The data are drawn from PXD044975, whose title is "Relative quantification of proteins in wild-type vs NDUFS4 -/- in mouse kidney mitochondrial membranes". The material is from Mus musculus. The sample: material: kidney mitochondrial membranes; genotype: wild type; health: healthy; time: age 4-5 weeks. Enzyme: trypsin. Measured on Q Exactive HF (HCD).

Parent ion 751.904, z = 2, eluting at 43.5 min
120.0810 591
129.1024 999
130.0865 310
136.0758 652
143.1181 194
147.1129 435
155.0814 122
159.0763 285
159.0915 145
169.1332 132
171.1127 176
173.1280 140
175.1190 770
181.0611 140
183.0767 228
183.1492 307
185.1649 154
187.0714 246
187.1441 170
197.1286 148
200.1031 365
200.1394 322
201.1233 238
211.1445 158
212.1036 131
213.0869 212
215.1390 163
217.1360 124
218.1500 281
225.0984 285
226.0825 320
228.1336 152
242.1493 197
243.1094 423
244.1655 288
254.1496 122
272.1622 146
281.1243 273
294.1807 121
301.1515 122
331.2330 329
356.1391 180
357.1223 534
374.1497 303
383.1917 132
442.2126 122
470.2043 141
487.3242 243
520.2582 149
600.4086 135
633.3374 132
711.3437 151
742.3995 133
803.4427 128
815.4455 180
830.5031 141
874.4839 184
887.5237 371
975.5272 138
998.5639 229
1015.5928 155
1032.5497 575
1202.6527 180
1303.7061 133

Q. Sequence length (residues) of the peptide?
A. Residue count: 15.

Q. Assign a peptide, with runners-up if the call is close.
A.
- AQTGLGTAAVIVMDR, firm, 99%

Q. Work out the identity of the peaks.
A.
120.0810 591 ?
129.1024 999 ?
130.0865 310 ?
136.0758 652 ?
143.1181 194 ?
147.1129 435 ?
155.0814 122 ?
159.0763 285 ?
159.0915 145 ?
169.1332 132 ?
171.1127 176 ?
173.1280 140 ?
175.1190 770 y1
181.0611 140 ?
183.0767 228 b2-NH3
183.1492 307 ?
185.1649 154 ?
187.0714 246 ?
187.1441 170 ?
197.1286 148 ?
200.1031 365 b2
200.1394 322 ?
201.1233 238 ?
211.1445 158 ?
212.1036 131 ?
213.0869 212 ?
215.1390 163 ?
217.1360 124 ?
218.1500 281 ?
225.0984 285 ?
226.0825 320 ?
228.1336 152 ?
242.1493 197 ?
243.1094 423 ?
244.1655 288 ?
254.1496 122 ?
272.1622 146 ?
281.1243 273 ?
294.1807 121 ?
301.1515 122 b3
331.2330 329 ?
356.1391 180 ?
357.1223 534 ?
374.1497 303 ?
383.1917 132 ?
442.2126 122 ?
470.2043 141 ?
487.3242 243 ?
520.2582 149 y4
600.4086 135 ?
633.3374 132 y5
711.3437 151 ?
742.3995 133 ?
803.4427 128 y7
815.4455 180 ?
830.5031 141 ?
874.4839 184 y8
887.5237 371 ?
975.5272 138 y9
998.5639 229 ?
1015.5928 155 ?
1032.5497 575 y10
1202.6527 180 y12
1303.7061 133 y13
Probable co-eluting peptide: QNMLQGTEIGVLAK, charge 2, m/z 751.41; its peaks: 147.1129 -> y1 | 218.1500 -> y2 | 243.1094 -> b2 | 331.2330 -> y3 | 374.1497 -> b3 | 487.3242 -> y5 | 600.4086 -> y6 | 830.5031 -> y8 | 887.5237 -> y9